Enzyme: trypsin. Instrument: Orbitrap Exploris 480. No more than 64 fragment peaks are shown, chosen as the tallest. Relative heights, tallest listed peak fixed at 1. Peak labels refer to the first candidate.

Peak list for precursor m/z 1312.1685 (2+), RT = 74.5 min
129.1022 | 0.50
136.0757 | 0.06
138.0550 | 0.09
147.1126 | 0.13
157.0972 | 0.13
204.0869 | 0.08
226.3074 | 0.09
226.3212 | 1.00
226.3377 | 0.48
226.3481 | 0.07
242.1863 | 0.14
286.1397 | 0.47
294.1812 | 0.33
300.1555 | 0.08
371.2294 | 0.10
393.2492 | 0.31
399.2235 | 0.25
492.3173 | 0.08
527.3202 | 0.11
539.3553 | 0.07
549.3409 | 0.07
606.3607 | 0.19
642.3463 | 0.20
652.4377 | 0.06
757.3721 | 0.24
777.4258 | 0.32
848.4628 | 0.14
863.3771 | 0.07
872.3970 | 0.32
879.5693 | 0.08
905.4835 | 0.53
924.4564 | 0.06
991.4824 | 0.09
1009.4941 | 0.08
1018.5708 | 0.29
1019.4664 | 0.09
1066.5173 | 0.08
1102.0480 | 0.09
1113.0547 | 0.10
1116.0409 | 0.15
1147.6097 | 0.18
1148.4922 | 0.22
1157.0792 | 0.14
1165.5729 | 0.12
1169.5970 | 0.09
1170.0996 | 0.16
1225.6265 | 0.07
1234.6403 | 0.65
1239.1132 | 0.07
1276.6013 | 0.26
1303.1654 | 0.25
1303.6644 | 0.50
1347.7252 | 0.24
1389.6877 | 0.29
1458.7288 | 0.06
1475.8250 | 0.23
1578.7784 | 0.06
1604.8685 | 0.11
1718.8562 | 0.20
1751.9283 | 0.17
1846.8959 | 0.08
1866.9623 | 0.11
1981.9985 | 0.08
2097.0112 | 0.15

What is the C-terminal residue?
K, lysine.

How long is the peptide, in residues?
Residue count: 25.

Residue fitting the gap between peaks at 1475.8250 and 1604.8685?
That is a gap of 129.0435, so it matches glutamate (E) (residue mass 129.0426).

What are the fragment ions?
147.1126 = y1, 294.1812 = y2, 393.2492 = y3, 492.3173 = y4, 549.3409 = y5, 606.3607 = y6, 777.4258 = y8, 848.4628 = y9, 905.4835 = y10, 1018.5708 = y11, 1147.6097 = y12, 1234.6403 = y13, 1347.7252 = y14, 1475.8250 = y15, 1604.8685 = y16, 1751.9283 = y17, 1866.9623 = y18, 1981.9985 = y19, 2097.0112 = y20, 1113.0547 = y21++, 1169.5970 = y22++, 157.0972 = b2, 286.1397 = b3, 399.2235 = b4, 527.3202 = b5, 642.3463 = b6, 757.3721 = b7, 872.3970 = b8, 1019.4664 = b9, 1276.6013 = b11, 1389.6877 = b12, 1718.8562 = b15, 1846.8959 = b17, 1009.4941 = b19++, 1066.5173 = b21++, 1116.0409 = b22++, 1165.5729 = b23++, 1239.1132 = b24++, 129.1022 = a2, 371.2294 = a4, 1303.1654 = prec-H2O++, 1303.6644 = prec-NH3++, 242.1863 = internal-LK, 300.1555 = internal-GEL, 1170.0996 = y22++ M+1

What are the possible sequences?
VGELKDDDFEKISELGAGNGGVVFK
Confidence in the match: high

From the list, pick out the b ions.
b2, b3, b4, b5, b6, b7, b8, b9, b11, b12, b15, b17, b19, b21, b22, b23 and b24.

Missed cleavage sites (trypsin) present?
2; cleavage was missed after K5 and K11.